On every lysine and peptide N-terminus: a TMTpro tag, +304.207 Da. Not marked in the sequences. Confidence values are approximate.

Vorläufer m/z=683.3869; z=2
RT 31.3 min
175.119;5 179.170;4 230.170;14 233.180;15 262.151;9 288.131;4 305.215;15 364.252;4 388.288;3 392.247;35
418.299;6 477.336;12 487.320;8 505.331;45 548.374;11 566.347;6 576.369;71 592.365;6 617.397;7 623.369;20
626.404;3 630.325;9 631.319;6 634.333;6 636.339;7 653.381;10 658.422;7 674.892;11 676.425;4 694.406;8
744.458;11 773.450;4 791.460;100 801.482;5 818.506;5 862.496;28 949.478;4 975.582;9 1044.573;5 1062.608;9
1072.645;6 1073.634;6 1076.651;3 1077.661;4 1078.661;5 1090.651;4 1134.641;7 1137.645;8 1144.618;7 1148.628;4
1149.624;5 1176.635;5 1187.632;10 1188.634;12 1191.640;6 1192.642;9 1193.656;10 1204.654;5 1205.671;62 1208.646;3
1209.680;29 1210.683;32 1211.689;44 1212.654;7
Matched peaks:
175.119,y1
305.215,tag ion
418.299,b1
477.336,a2
487.320,b2-H2O
505.331,b2
548.374,a3
576.369,b3
862.496,b6
975.582,b7
1062.608,b8
Rank 1: ISAATNLSER
Conf.: 98%
Formula: C51[13C]7H101N15[15N]2O20 | Monoisotopic mass: 1364.7584 Da | Intensity explained: 26% | From protein: Homeobox protein Hox-D13 (HOXD13, P35453) | Precursor neutral mass: 1364.759 Da

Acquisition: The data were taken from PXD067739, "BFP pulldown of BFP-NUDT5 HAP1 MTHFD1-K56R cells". Species of origin: Homo sapiens. Experimental condition: strain: HAP1; material: cells; genotype: MTHFD1 K56R; extract: BFP pulldown. The proteins were cleaved with trypsin. MS2 spectra: HCD, acquired on Orbitrap Fusion Lumos.